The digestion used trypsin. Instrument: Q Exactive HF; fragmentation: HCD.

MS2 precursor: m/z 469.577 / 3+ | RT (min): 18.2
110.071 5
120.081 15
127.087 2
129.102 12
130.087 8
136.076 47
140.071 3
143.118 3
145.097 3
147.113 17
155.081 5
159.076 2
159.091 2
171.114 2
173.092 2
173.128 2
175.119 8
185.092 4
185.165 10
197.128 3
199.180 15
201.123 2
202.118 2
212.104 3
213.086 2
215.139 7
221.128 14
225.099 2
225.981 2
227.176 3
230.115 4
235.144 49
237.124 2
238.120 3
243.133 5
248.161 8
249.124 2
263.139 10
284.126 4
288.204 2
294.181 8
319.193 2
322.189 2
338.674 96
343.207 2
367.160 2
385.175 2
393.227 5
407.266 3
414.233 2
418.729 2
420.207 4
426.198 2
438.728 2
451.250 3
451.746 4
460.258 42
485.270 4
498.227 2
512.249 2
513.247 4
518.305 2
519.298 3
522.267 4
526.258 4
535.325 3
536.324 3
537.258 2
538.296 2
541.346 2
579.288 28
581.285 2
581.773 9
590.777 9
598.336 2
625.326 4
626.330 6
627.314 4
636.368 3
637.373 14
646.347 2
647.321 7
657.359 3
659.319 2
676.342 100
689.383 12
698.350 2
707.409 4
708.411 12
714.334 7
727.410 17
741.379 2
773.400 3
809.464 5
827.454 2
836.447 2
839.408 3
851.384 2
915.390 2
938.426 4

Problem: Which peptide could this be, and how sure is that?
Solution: LLELSHSYSETK (99%)

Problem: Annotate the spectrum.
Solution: 110.071 -> immonium H, 129.102 -> y1-H2O, 130.087 -> y1-NH3, 136.076 -> immonium Y, 147.113 -> y1, 199.180 -> a2, 227.176 -> b2, 248.161 -> y2, 426.198 -> y7²⁺, 526.258 -> y9²⁺, 581.773 -> y10-H2O²⁺, 590.777 -> y10²⁺, 647.321 -> y11²⁺, 714.334 -> y6, 851.384 -> y7, 938.426 -> y8
Probably co-isolated: QTATQLFK (2+), giving 230.115 -> b2, 294.181 -> y2, 407.266 -> y3, 535.325 -> y4, 636.368 -> y5, 707.409 -> y6